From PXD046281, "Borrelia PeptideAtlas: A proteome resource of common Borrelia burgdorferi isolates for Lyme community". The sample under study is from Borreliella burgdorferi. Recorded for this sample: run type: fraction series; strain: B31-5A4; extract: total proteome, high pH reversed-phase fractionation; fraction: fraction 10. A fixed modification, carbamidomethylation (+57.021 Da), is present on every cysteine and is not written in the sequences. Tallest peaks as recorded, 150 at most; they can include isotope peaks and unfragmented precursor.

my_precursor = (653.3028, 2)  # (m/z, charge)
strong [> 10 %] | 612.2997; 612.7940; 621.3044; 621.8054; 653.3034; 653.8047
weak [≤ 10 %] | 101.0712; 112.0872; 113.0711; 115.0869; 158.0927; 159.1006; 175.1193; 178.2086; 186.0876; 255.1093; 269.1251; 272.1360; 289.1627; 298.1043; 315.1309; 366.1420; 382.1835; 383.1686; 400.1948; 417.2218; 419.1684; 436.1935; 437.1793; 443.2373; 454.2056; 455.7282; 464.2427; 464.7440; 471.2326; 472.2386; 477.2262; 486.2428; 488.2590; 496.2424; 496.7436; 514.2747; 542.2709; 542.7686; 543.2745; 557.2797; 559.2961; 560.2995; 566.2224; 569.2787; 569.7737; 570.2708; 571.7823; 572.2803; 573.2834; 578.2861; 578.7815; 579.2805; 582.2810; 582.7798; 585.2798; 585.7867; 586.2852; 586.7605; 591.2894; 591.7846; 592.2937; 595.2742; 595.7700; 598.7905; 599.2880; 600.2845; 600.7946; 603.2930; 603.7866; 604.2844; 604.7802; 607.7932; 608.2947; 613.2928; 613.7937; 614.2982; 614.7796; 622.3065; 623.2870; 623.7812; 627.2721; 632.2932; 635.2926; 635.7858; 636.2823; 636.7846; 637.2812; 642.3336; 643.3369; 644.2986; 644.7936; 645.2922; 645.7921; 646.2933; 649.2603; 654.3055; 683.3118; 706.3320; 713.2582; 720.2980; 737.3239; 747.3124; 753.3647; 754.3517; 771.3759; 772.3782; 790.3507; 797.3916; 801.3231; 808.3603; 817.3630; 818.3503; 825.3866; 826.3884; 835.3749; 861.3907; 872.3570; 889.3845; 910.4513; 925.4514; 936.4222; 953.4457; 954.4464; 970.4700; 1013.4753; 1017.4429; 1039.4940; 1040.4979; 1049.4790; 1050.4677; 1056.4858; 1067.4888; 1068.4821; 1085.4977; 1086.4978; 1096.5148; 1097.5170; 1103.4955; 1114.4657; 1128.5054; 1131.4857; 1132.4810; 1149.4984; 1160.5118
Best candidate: no confident match
Measured neutral mass: 1304.591 Da